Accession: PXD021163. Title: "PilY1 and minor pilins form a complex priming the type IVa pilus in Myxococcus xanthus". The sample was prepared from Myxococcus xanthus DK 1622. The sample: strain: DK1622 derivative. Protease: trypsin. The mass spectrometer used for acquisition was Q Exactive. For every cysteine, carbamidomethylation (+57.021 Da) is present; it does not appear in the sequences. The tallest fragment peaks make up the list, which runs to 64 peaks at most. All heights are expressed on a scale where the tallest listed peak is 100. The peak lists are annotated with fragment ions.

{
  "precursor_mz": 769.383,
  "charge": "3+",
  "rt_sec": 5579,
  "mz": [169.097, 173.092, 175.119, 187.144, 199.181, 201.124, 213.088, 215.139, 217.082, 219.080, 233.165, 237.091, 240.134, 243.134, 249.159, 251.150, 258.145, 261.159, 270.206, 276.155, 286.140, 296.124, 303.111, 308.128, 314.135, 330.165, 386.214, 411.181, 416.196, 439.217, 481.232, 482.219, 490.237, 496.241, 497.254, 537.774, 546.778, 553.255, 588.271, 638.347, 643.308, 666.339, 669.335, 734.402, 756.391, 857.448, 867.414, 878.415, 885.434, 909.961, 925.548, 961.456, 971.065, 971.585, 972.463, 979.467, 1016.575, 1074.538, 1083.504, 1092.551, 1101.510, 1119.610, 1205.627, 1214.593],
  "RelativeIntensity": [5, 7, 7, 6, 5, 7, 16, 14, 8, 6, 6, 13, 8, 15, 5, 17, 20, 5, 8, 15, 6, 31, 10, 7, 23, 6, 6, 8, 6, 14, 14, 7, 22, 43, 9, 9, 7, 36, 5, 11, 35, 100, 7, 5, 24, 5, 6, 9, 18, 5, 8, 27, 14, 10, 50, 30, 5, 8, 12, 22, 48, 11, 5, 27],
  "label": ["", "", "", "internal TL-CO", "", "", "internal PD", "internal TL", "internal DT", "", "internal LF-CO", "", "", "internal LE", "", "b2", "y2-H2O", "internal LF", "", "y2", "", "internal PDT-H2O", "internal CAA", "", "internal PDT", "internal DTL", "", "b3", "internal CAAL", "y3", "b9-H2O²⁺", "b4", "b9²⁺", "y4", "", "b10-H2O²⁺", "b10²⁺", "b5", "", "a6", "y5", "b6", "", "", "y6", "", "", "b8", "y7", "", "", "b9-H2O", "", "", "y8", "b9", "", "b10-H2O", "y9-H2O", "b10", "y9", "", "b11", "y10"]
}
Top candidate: LHCAALPDTLLESELFGYEK
Probability: 0.99
Elemental formula: C104H160N24O33S; Monoisotopic mass: 2305.1300 Da; Share of listed intensity explained: 81%; Bonds covered: 16 of 19; Protein's organism: Myxococcus xanthus; Neutral mass: 2305.127 Da; Order not fixed by the main ion series: L1-H2, P7-D8, E19-K20